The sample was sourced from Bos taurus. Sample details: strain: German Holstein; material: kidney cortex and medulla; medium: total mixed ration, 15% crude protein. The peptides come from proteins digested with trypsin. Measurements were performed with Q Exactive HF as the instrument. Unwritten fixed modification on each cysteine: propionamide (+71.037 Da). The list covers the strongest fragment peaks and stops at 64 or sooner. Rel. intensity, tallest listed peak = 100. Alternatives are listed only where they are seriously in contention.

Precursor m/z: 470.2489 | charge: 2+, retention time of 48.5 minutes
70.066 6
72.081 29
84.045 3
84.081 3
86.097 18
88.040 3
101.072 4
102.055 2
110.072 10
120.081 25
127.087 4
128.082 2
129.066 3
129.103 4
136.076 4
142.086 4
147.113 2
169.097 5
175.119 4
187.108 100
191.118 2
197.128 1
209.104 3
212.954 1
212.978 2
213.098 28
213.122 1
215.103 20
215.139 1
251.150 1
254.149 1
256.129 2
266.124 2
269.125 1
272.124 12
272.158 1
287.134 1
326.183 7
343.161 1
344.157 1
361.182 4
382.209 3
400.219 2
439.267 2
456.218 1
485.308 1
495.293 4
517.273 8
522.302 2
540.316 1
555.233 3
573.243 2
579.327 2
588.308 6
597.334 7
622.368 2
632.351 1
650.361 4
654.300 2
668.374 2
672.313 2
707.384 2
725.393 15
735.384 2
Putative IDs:
- DVGAGTLLHG [0.99]
Formula: C40H66N12O14; Explained intensity: 68%; Backbone bonds with an ion: 7 of 9; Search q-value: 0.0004; Taxon: Bos taurus; Observed mass: 938.483 Da; Termini: one end was not made by the enzyme
Fragment annotation:
m/z 72.081: imm. V
m/z 86.097: imm. L/I
m/z 88.040: a1
m/z 101.072: int. GA-CO
m/z 110.072: imm. H
m/z 129.066: int. GA
m/z 187.108: a2
m/z 197.128: int. TL-H2O
m/z 213.098: y2
m/z 215.103: b2
m/z 215.139: int. TL
m/z 251.150: int. LH
m/z 272.124: b3
m/z 287.134: int. GAGT
m/z 326.183: y3
m/z 343.161: b4
m/z 439.267: y4
m/z 522.302: y5-H2O
m/z 540.316: y5
m/z 579.327: y6-H2O
m/z 597.334: y6
m/z 650.361: y7-H2O
m/z 668.374: y7
m/z 707.384: y8-H2O
m/z 725.393: y8